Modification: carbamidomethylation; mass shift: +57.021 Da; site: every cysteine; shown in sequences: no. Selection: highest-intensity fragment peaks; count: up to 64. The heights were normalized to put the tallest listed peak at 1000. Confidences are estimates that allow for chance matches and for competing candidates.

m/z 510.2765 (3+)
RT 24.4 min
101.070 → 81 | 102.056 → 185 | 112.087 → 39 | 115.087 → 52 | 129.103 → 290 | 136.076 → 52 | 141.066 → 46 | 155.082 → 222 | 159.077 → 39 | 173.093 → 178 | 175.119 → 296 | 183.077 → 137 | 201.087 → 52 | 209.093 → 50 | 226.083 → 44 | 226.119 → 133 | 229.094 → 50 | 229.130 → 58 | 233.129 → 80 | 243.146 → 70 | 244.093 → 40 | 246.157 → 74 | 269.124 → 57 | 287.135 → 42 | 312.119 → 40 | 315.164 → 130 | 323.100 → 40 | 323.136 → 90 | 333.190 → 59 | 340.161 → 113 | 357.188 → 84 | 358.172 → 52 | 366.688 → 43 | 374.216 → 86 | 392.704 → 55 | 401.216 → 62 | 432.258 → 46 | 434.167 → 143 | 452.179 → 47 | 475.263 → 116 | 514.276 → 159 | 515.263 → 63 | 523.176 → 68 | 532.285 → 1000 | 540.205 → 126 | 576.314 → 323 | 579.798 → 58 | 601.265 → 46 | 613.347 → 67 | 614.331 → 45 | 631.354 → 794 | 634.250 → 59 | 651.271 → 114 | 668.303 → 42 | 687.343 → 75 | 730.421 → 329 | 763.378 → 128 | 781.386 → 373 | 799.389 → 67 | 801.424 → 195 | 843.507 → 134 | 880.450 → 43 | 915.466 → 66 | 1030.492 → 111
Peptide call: EAENNKLVVGTQAR (very strong, 99%)
Modifications: none
Precursor mass error: +4.7 ppm
Cleavages seen: 9 of 13
Protein: Urocanate hydratase (hutU, A0A0B7GRK8)
Position in protein: 492-505
Neutral mass: 1527.808 Da
Ions assigned: y(5) 532.285 | y(6) 631.354 | b(7)-H2O 781.386 | y(7) 730.421 | y(1) 175.119 | a(1) 102.056 | a(2) 173.093 | y(5)-H2O 514.276 | b(2)-H2O 183.077 | y(8) 843.507 | b(5)-H2O 540.205 | y(4) 475.263 | y(3) 374.216 | y(3)-NH3 357.188 | imm(Q) 101.070 | y(2) 246.157 | int. NK 243.146 | y(6)-H2O 613.347 | b(7) 799.389 | y(5)-NH3 515.263 | y(2)-NH3 229.130 | int. GTQ-H2O 269.124 | b(2) 201.087 | int. GTQA 358.172 | int. NN 229.094 | int. GT-H2O 141.066 | y(6)-NH3 614.331 | int. EN-H2O 226.083 | b(8)-H2O 880.450 | b(6)-H2O 668.303 | int. GTQ 287.135 | int. EN 244.093 | b(3)-H2O 312.119 | int. GT 159.077 | imm(R-NH3) 112.087
Likely co-fragmented peptide: IPYKDNPQGSVASR (3+), giving y(3) 333.190 | y(4) 432.258 | y(6) 576.314 | y(8) 801.424 | y(9) 915.466 | y(10) 1030.492

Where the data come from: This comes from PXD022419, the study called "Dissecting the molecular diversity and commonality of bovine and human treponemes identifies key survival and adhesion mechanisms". Sample conditions: material: cell pellet. The peptides come from proteins digested with trypsin. Recorded on Q Exactive.